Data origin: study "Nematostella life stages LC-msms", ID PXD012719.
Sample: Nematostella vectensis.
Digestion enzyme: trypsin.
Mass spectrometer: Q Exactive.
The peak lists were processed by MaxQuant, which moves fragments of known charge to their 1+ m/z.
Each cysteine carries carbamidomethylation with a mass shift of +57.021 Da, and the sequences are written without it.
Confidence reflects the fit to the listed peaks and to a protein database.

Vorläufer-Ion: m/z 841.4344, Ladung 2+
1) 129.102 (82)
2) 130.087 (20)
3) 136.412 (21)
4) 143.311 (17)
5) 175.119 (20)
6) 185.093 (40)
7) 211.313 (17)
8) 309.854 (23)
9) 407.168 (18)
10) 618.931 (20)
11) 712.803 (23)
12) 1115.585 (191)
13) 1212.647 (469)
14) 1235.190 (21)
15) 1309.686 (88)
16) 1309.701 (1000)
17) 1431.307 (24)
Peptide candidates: {"TSPSPPPQAGGQGFVVR": "90%"}
Modifications: none
Mass error: -2.4 ppm
Organism: Nematostella vectensis
Labelled peaks:
1) 129.102 (82) unknown
2) 130.087 (20) unknown
3) 136.412 (21) unknown
4) 143.311 (17) unknown
5) 175.119 (20) y1
6) 185.093 (40) int(SP)
7) 211.313 (17) unknown
8) 309.854 (23) unknown
9) 407.168 (18) unknown
10) 618.931 (20) unknown
11) 712.803 (23) unknown
12) 1115.585 (191) y11
13) 1212.647 (469) y12
14) 1235.190 (21) unknown
15) 1309.686 (88) unknown
16) 1309.701 (1000) y13
17) 1431.307 (24) unknown